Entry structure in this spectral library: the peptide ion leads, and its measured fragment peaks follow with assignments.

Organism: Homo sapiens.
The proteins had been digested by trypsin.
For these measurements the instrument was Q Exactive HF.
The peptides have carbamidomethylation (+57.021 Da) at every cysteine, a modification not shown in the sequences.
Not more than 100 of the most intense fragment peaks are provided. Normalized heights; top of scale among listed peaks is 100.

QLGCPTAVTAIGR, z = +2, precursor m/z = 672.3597
110.072   9
125.413   11
129.102   32
133.042   18 = immonium C(cam)
136.076   15
147.113   11
157.061   17
197.128   17
207.837   10
210.028   10
214.155   33 = a2+
242.150   22 = b2+
271.523   9
299.171   37 = b3+
302.395   11
350.942   10
413.199   10
414.181   10
441.188   17 = b4-H2O+
517.310   16 = y5+
663.351   14 = precursor-H2O++
687.408   15 = y7+
713.443   10
783.382   11
788.460   14 = y8+
885.514   100 = y9+
1102.566   38 = y11+
How sure: very strong, 99%

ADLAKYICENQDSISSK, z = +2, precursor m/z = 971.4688
136.076   25 = immonium Y
138.055   32
139.743   7
147.112   46 = y1+
159.092   10
168.065   8
175.119   14
185.164   9
186.077   7
187.071   10 = b2+
200.139   43 = int AK
201.124   12 = int SI
204.087   27
218.150   17
234.144   27 = y2+
237.126   7
244.166   19
246.182   9
249.160   14
253.075   8
258.145   7
262.087   8
268.333   6
272.163   10 = a3+
276.157   7
281.071   13
284.124   12
290.148   12
300.155   100 = b3+
321.176   74 = y3+
326.172   9
331.235   15
338.092   11
343.199   9 = a4+
357.181   7
371.192   63 = b4+
434.258   9 = y4+
453.118   54
472.275   10
476.282   12 = int LAKY
499.285   18 = b5+
517.305   6
521.291   48 = y5+
538.206   17
566.201   56
586.328   18
634.361   9
636.330   12 = y6+
644.339   19 = b6-H2O+
662.352   61 = b6+
673.395   18
679.283   18
764.382   10 = y7+
775.434   34 = b7+
786.371   10 = y13++
788.421   13
797.360   9
806.311   9
808.329   16
831.380   7
860.426   10
863.373   7
878.425   43 = y8+
883.474   8
898.871   9
904.400   11
918.483   36
918.959   9
926.442   6
927.414   12
942.424   7
954.432   7
962.458   11 = precursor-H2O++
962.937   13 = precursor-NH3++
974.484   12
1007.470   27 = y9+
1046.415   6
1064.523   9 = b9+
1134.531   30
1135.507   17
1150.500   8
1167.496   70 = y10+
1245.565   11
1253.618   7
1263.556   31 = y11-NH3+
1280.574   69 = y11+
1314.630   7
1360.596   8
1376.646   20
1421.650   12 = b12+
1422.635   10
1425.627   10 = y12-H2O+
1443.638   98 = y12+
1469.628   7
1490.710   10
1491.667   8
1571.713   13 = y13+
1572.737   18
1611.616   9
1612.640   13
How sure: very strong, 99%

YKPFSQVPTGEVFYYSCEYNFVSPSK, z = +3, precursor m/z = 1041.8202
216.099   10
216.370   17
234.145   21 = y2+
244.165   12
246.127   8
272.173   39
283.144   12
292.164   13 = b2+
299.139   9
315.164   10 = int SQV
319.177   19
331.198   73 = y3+
347.171   9
366.140   27
369.211   9
375.232   24
382.207   19
385.170   26 = int PTGE
418.230   97 = y4+
446.272   14
449.166   8
460.216   15 = int PFSQ
479.209   9
484.240   27 = int PTGEV
496.274   16
507.197   14
517.298   16 = y5+
520.204   13
522.292   13
547.323   11
559.285   24 = int PFSQV
570.318   19
575.294   9
592.290   15
620.281   16
625.316   17
626.317   26
631.303   11
634.347   21
664.362   17 = y6+
667.267   19
687.376   19
721.383   68
723.366   8
738.394   8
739.405   20
764.352   8
766.351   13
778.404   19 = y7+
794.372   11
811.433   12
834.455   19
835.470   9
850.445   37 = b7+
891.489   100
926.449   8
941.468   25 = y8+
943.460   8
951.399   14
957.445   10
973.493   10
1004.578   20
1022.432   8
1043.495   10
1052.514   9 = y9-H2O+
1061.602   78
1062.589   26
1070.518   21 = y9+
1079.432   9
1132.636   47
1163.598   9
1174.502   9
1179.532   9
1192.546   9
1199.591   14
1230.545   35 = y10+
1234.612   19 = b11+
1235.588   17
1247.653   53
1248.638   23
1316.729   9
1317.579   72 = y11+
1333.662   20 = b12+
1342.620   17
1344.653   9
1376.701   35
1399.677   9
1409.682   12
1446.692   10
1447.173   11
1463.728   100 = b13-NH3+
1480.657   63 = y12+
1481.631   42
1576.819   37
1643.749   35
1644.716   29
1662.760   11
1736.833   29
1790.744   12 = y14+
1791.803   15
How sure: very strong, 99%

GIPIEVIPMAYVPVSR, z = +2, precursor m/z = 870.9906
120.081   20
129.102   5
130.086   3
136.076   7 = immonium Y
143.117   3 = a2+
147.113   5
159.091   2
171.113   1 = b2+
175.119   3 = y1+
183.149   16
187.144   11
197.128   2
200.140   1
201.124   2
211.144   11
215.140   3
218.150   5
227.103   2
228.099   2
229.119   2
233.128   4
235.119   20
240.097   2
258.109   1
261.123   4
268.165   4 = b3+
283.142   2
295.142   1
300.156   1
311.139   1
333.192   4
340.187   29 = int PIE
353.183   1
365.219   4
380.171   9
397.207   4
399.222   2
408.190   2
411.263   6
439.255   37 = int PIEV
441.250   3 = y4-NH3+
453.270   3 = int IPIE
458.272   9 = y4+
463.199   1 = int PMAY
467.222   1
482.299   2 = a5+
496.278   5
510.294   5 = b5+
512.289   5
524.347   4
534.212   1
552.338   10 = int PIEVI
557.338   2 = y5+
581.365   5 = a6+
609.360   14 = b6+
625.374   2
647.352   2
694.450   3 = a7+
708.325   1
720.399   3 = y6+
722.437   3 = b7+
747.387   2
761.340   1
779.353   1
791.435   3 = y7+
810.408   4
811.393   3
818.428   2
862.943   7
876.413   2
922.484   3 = y8+
957.471   2
964.546   6
981.498   2
987.444   3
1002.503   1 = y9-NH3+
1005.454   2
1019.533   100 = y9+
1035.588   3
1036.570   3
1039.492   2
1058.531   2
1100.527   3
1118.530   3
1119.515   1
1132.619   19 = y10+
1186.557   2
1198.637   3
1205.610   1
1213.604   4
1231.680   9 = y11+
1332.677   1
1345.726   5
1360.715   10 = y12+
1372.638   2
1407.614   2
1473.809   1 = y13+
1474.810   2 = y13+ isotope
1508.782   4
1509.766   2
How sure: very strong, 99%

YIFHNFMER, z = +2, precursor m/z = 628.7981
91.055   4
101.071   10
102.055   11 = immonium E
110.071   54 = immonium H
115.087   5
119.081   14
120.081   31 = immonium F
127.087   5
128.107   4
129.066   5
129.102   35
130.086   17
133.043   6
136.076   100 = immonium Y
141.066   4
143.117   5
147.112   26
155.119   5
157.133   14
159.077   5
159.092   11
166.062   5
166.086   4
171.113   7
171.149   5
173.129   5
175.119   29 = y1+
181.062   5
182.082   10
183.112   6
185.129   6
185.165   32
197.129   6
199.072   4
199.181   5
200.139   16
201.123   23
207.113   47
213.160   58
217.083   4
223.155   14
228.136   7
229.118   13
235.107   47
235.144   15
242.150   5
244.166   6
248.161   5
249.159   50 = a2+
251.149   15
257.140   5
262.086   8
263.139   5
268.110   4
270.110   4
270.145   5
277.154   17 = b2+
284.196   64
285.135   13
286.138   15
300.153   11
302.398   5
314.170   4
331.199   9
334.176   5
345.144   34
416.180   6
417.190   17 = y6++
419.266   19
447.259   5
452.224   5
466.227   6
490.724   8 = y7++
545.266   4
582.271   10 = y4+
587.314   10
625.328   5
636.291   5
654.306   5
679.297   6
680.365   4
694.296   6
696.313   35 = y5+
700.390   6
732.420   5
739.340   6
748.438   11
828.459   5
833.371   21 = y6+
852.427   4
853.438   4
856.355   6
857.355   12
930.503   5
959.498   4
980.442   34 = y7+
1004.575   4
1005.576   13
1031.540   6
1072.511   7
How sure: very strong, 98%